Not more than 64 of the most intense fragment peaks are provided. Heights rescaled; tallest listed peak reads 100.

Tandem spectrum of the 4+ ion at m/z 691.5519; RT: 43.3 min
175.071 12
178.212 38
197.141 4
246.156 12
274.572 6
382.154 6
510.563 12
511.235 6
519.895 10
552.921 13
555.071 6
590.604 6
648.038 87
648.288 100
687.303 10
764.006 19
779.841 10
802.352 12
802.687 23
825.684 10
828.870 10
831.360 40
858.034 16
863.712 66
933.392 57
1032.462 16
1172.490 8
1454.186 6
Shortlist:
  SSPSDTRPK[+114.0429]C[+57.0215]GFC[+57.0215]HVGEEENEAR | good
Elemental formula: C110H171N37O43S2; Precursor mass error: +0.4 ppm; Matched intensity: 62%; Backbone bonds with an ion: 7 of 22; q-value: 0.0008; Measured neutral mass: 2762.178 Da; Order taken from the database: T6-H14, G16-E21, A22-R23
Assigned peaks:
175.071 12 b2
178.212 38 n/a
197.141 4 n/a
246.156 12 y2
274.572 6 n/a
382.154 6 n/a
510.563 12 n/a
511.235 6 n/a
519.895 10 n/a
552.921 13 n/a
555.071 6 n/a
590.604 6 n/a
648.038 87 y21++++
648.288 100 y21++++ 13C
687.303 10 precursor-NH3++++
764.006 19 y18+++
779.841 10 n/a
802.352 12 y19+++
802.687 23 y19+++ 13C
825.684 10 n/a
828.870 10 n/a
831.360 40 y20+++
858.034 16 n/a
863.712 66 n/a
933.392 57 y8
1032.462 16 y9
1172.490 8 n/a
1454.186 6 n/a

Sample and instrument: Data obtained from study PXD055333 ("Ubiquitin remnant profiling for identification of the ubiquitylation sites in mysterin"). The biological source of the sample is Homo sapiens. Sample details: strain: HEK293T; material: cells; genotype: mysterin RING finger mutant (H4014N) overexpression; extract: K-ε-GG ubiquitin remnant peptide enrichment. The protease used was trypsin. Precursors were fragmented using HCD; instrument: Orbitrap Fusion Lumos.